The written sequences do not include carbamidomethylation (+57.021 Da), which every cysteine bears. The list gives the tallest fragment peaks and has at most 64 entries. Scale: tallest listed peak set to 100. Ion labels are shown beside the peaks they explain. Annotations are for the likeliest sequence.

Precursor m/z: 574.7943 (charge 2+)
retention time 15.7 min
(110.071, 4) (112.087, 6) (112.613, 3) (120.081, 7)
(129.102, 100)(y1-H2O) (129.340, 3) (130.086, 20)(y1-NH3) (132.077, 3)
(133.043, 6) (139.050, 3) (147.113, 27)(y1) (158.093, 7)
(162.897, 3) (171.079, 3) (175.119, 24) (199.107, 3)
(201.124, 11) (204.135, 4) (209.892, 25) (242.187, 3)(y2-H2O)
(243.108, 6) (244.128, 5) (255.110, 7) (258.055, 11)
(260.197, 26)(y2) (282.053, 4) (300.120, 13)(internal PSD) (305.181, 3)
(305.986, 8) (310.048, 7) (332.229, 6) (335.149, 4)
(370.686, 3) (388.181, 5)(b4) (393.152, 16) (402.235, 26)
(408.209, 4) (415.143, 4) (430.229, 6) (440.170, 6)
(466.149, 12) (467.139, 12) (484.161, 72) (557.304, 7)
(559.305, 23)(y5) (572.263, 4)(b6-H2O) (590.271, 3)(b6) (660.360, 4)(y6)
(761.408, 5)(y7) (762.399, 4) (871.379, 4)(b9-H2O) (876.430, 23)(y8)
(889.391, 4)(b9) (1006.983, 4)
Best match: GSKDTTPSDIK
Conf.: near certain
Close rivals: n/a
Chemical formula: C47H81N13O20
Mass error: +1.7 ppm
Share of listed intensity explained: 43%
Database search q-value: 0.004
Source protein: Pyruvate:ferredoxin oxidoreductase (pfo, Q183B6)
Position in protein: 365-375
Measured neutral mass: 1147.574 Da
Cleavage: one end was not made by the enzyme

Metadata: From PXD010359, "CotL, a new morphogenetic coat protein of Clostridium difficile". Sample origin: Clostridioides difficile 630. Experimental condition: strain: 630; material: spores; extract: total spore proteins, urea 8 M. The proteins were cleaved with trypsin. Instrument: Q Exactive HF; fragmentation: HCD.